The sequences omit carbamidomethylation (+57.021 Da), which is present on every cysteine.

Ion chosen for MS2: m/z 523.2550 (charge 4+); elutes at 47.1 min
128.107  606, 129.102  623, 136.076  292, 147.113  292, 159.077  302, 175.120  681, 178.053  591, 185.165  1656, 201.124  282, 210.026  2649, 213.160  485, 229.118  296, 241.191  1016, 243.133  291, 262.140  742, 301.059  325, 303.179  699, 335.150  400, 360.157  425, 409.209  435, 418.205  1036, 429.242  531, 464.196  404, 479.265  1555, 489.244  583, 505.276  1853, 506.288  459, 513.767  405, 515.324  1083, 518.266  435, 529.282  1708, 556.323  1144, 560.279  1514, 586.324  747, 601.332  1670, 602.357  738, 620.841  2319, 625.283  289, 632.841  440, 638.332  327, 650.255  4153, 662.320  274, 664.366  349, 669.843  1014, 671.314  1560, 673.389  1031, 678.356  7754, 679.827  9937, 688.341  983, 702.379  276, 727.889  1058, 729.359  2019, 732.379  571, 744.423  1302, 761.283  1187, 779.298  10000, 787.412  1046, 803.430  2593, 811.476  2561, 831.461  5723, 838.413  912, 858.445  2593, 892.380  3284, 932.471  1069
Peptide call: VETTTEADADAKAVQAADAGR (high)
Mods: none
Elemental formula: C84H140N26O36
Theoretical neutral mass: 2088.9924 Da
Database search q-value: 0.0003
Source protein: Uncharacterized protein (CHLRE_06g278102v5, A0A2K3DNW4)
Protein positions: 143-163
Order not fixed by the main ion series: V1-E2, T3-K12, A19-G20
Ion assignments: 858.45 -> y9, 671.31 -> y7-NH3, 560.28 -> y6, 787.41 -> y8, 418.21 -> y4, 688.34 -> y7, 303.18 -> y3, 175.12 -> y1, 489.24 -> y5, 229.12 -> b2, 201.12 -> a2
Further peaks fit a co-eluting peptide: VLSAASPLTGK (2+, m/z 522.31): 147.11 -> y1, 213.16 -> b2, 515.32 -> y5, 673.39 -> y7, 744.42 -> y8, 831.46 -> y9

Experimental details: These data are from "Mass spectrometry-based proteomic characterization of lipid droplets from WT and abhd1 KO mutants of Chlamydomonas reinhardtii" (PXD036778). The sample was taken from Chlamydomonas reinhardtii. The sample: material: isolated lipid droplets; treatment: nitrogen starvation; genotype: abhd1-1 knockout. Digestion was done with trypsin. Mass spectrometer: Q Exactive HF.